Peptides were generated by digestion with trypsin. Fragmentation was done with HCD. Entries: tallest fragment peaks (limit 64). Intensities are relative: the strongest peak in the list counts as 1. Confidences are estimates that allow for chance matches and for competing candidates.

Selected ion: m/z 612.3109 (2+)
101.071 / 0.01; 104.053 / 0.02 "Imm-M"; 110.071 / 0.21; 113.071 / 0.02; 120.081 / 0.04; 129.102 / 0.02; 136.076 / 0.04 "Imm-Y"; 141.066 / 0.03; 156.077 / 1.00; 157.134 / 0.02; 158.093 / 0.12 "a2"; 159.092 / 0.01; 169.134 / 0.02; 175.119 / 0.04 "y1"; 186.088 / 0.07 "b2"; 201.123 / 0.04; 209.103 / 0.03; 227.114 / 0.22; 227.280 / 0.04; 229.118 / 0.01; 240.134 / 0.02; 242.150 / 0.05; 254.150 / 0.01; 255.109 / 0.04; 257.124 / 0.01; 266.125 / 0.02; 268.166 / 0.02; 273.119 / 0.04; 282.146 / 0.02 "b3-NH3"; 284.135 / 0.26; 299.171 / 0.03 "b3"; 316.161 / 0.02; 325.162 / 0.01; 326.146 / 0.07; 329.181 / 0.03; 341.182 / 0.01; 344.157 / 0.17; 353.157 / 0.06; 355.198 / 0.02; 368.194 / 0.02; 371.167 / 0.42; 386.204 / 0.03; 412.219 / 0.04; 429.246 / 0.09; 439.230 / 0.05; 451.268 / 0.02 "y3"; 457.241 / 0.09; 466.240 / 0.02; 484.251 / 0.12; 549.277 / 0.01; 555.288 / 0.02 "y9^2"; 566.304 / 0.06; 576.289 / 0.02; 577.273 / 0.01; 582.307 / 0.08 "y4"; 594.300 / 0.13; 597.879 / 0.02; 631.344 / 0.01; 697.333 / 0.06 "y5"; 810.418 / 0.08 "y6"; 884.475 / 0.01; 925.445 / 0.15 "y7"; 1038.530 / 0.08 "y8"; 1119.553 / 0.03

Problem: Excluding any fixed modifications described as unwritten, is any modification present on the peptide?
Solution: No modification to report.

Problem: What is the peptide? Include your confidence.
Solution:
* NALDLDMYLR (0.99)

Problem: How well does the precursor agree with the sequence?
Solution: Taking 612.3081 as the calculated m/z, the error equals +4.6 ppm.